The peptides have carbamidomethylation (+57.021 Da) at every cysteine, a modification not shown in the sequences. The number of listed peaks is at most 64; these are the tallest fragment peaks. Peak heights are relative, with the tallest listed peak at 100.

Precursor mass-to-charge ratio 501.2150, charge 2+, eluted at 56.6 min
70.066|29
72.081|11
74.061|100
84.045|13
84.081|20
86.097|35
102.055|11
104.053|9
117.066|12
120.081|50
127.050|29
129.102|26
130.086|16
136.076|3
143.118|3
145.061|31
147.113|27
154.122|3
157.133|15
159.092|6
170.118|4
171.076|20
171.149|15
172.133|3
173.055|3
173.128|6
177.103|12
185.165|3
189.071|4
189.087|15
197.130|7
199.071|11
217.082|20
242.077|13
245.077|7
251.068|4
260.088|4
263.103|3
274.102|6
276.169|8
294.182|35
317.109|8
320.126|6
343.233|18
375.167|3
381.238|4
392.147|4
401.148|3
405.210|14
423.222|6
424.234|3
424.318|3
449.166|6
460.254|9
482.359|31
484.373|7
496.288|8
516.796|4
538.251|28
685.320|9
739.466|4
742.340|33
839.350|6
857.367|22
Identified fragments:
147.113  y1
294.182  y2
423.222  y3
538.251  y4
685.320  y5
742.340  y6
857.367  y7
145.061  b1
260.088  b2
317.109  b3
129.102  y1-H2O
130.086  y1-NH3
276.169  y2-H2O
405.210  y3-H2O
839.350  y7-H2O
242.077  b2-H2O
117.066  a1
320.126  int DGF
392.147  int FDE
449.166  int GFDE
74.061  imm. T
84.045  imm. E-H2O
84.081  imm. K-NH3
102.055  imm. E
120.081  imm. F
Peptide call: [Carbamyl]-TDGFDEFK
Chance of being right: 0.99
Theoretical neutral mass: 1000.4138 Da | Mass error: +1.7 ppm | Explained intensity: 57% | Bond coverage: 7 of 7 | Organism: Homo sapiens

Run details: Organism: Homo sapiens. Experimental condition: strain: U2OS; treatment: untreated; time: 0 h; extract: His10-SUMO-2 conjugate purification (denaturing). Protein digestion was performed with trypsin. Fragmentation method: HCD.